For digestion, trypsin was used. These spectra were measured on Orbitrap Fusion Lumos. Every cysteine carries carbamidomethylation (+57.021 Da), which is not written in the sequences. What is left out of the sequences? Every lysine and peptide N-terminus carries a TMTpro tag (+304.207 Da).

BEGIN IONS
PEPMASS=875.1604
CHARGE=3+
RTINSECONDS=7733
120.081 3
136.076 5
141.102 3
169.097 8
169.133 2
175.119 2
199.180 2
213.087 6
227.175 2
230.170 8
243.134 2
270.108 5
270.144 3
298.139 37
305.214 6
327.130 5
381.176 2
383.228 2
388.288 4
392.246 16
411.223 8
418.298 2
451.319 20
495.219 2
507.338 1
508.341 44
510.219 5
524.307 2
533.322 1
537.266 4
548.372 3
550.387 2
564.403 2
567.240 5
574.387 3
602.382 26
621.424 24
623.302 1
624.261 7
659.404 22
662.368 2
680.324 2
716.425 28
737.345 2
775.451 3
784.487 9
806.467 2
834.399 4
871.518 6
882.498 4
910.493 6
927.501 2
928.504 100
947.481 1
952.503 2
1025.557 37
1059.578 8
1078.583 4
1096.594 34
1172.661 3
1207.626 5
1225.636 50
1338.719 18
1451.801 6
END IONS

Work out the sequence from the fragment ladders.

The precursor ion at m/z 875.1604 carries charge 3+, so its neutral mass is 2622.459 Da.

y series read C-terminus first; origin at water plus a proton (19.018):
y1 451.319: +432.301 = K(+304.21)
y2 508.341: +57.022 = G
y3 621.424: +113.083 = L/I
y4 784.487: +163.063 = Y
y5 871.518: +87.031 = S
y7 1059.578: +188.060 = a gap that fits G + M, or S + T (order open)
y8 1172.661: +113.083 = L/I
Going from the last y ion to the whole peptide (MH+): 1450.81 = an open gap

b ladder (N-terminus first), start = proton (1.007):
b1 392.246: +391.239 = S with the terminal +304.21
b3 602.382: +210.136 = a gap that fits L/I + P (order open)
b4 659.404: +57.022 = G
b5 716.425: +57.021 = G
b7 928.504: +212.079 = a gap that fits D + P (order open)
b8 1025.557: +97.053 = P
b9 1096.594: +71.037 = A
b10 1225.636: +129.042 = E
b11 1338.719: +113.083 = L/I
b12 1451.801: +113.082 = L/I

Combined: S[210.136]GG[212.079]PAELLL[188.060]SYLGK. These steps give only the mass of each gap. L = Leu or Ile.

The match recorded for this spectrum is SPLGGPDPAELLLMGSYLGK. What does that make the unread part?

210.136 Da is PL, whose residues add up to 210.137.
212.079 Da is PD, whose residues add up to 212.080.
188.060 Da is MG, whose residues add up to 188.062.
The peptide's calculated mass is 2622.459 Da.

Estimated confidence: 99%
Identified fragments:
m/z 136.076: immonium Y
m/z 141.102: int(PA-CO)
m/z 169.097: int(PA)
m/z 199.180: int(LL-CO)
m/z 213.087: int(PD)
m/z 227.175: int(LL)
m/z 243.134: int(EL)
m/z 270.108: int(GPD)
m/z 298.139: int(PAE)
m/z 305.214: intact tag
m/z 327.130: int(GGPD)
m/z 381.176: int(PDPA)
m/z 392.246: b1
m/z 411.223: int(PAEL)
m/z 451.319: y1
m/z 508.341: y2
m/z 510.219: int(PDPAE)
m/z 524.307: int(PAELL)
m/z 537.266: int(PLGGPD)
m/z 574.387: a3
m/z 602.382: b3
m/z 621.424: y3
m/z 623.302: int(PDPAEL)
m/z 659.404: b4
m/z 716.425: b5
m/z 784.487: y4
m/z 871.518: y5
m/z 910.493: b7-H2O
m/z 928.504: b7
m/z 1025.557: b8
m/z 1059.578: y7
m/z 1078.583: b9-H2O
m/z 1096.594: b9
m/z 1172.661: y8
m/z 1207.626: b10-H2O
m/z 1225.636: b10
m/z 1338.719: b11
m/z 1451.801: b12